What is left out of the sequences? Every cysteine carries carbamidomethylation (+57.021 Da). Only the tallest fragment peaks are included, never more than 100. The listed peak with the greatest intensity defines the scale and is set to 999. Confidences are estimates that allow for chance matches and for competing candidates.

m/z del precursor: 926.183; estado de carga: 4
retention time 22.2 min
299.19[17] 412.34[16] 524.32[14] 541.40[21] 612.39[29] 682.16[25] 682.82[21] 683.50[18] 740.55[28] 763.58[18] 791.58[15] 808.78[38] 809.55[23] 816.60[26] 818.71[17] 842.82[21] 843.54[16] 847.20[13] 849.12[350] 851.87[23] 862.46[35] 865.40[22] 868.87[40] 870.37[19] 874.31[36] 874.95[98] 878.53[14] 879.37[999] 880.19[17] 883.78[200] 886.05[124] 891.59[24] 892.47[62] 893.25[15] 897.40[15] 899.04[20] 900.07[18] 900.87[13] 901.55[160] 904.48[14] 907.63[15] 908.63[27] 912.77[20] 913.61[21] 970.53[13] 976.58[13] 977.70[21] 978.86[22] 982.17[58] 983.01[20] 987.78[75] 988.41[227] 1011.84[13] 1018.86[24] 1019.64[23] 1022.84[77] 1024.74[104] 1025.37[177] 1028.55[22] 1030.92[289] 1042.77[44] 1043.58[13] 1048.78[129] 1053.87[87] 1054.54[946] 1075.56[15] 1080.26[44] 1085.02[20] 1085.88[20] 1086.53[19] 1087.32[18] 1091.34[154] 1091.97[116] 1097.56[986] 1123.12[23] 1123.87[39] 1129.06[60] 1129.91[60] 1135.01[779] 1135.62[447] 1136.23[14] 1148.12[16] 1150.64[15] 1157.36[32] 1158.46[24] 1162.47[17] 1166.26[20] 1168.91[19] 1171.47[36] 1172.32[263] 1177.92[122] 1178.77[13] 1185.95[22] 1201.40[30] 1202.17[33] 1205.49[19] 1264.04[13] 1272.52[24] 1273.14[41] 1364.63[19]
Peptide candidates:
#1 VAQLEAQCQEPCKDSVQIHDTTGKDCQEIANK with an M+1 precursor | 0.75
#2 VAQLEAQCQEPCKDSVQ[Deamidated]IHDTTGKDCQEIANK | 0.10
Neutral mass: 3700.703 Da (M+1 peak)
Fragment annotation (top candidate): {"541.40": "b5", "612.39": "b6", "849.12": "y22^3", "862.46": "y7", "1028.55": "b9", "1030.92": "y26^3", "1054.54": "y27^3", "1091.34": "y28-18^3", "1097.56": "y28^3", "1135.01": "y29^3", "1177.92": "y30^3", "1272.52": "y22^2"}

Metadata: Proteolysis: trypsin. The instrument in this experiment was LTQ Orbitrap; ions were fragmented by CID. Low-resolution MS/MS; allow 0.5 m/z on fragment masses.